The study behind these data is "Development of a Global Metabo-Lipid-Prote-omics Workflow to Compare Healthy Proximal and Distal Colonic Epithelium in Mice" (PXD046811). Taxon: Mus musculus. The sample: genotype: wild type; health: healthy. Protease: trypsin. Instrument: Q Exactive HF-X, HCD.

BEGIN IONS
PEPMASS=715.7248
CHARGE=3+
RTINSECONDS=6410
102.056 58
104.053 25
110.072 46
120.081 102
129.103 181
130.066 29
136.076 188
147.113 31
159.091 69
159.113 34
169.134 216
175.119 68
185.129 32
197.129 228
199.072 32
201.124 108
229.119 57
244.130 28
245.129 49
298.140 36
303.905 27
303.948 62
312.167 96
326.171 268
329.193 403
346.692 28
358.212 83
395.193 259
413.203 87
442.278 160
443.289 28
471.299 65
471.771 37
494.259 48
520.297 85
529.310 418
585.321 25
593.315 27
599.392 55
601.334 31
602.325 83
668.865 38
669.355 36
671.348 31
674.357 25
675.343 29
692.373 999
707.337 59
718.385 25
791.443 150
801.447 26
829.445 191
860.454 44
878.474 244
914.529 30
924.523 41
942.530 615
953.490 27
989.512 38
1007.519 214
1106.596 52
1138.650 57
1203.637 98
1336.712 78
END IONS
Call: DLDKPFLLPVESVYSIPGR (confident, 99%)
Elemental formula: C100H157N23O29; Theoretical neutral mass: 2144.1518 Da; Share of listed intensity explained: 82%; Backbone bonds with an ion: 12 of 18; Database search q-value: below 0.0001; Observed mass: 2144.153 Da; Residues whose order the peaks leave open: D1-L2, D3-L7, P17-G18
Labelled peaks: 102.056 imm(E), 120.081 imm(F), 136.076 imm(Y), 169.134 internal PV-CO, 175.119 y1+, 197.129 internal PV, 201.124 a2+, 229.119 b2+, 244.130 internal DK, 245.129 internal PF, 312.167 y3-NH3+, 326.171 internal PVE, 329.193 y3+, 346.692 y6++, 358.212 internal PFL, 413.203 internal PVES, 442.278 y4+, 471.299 internal PFLL, 471.771 b8++, 520.297 b9++, 529.310 y5+, 593.315 y11-H2O++, 602.325 y11++, 668.865 b12-H2O++, 669.355 b12-NH3++, 674.357 y6-H2O+, 675.343 y6-NH3+, 692.373 y6+, 791.443 y7+, 801.447 a7+, 829.445 b7+, 878.474 y8+, 924.523 b8-H2O+, 942.530 b8+, 989.512 y9-H2O+, 1007.519 y9+, 1106.596 y10+, 1138.650 b10+, 1203.637 y11+, 1336.712 b12-H2O+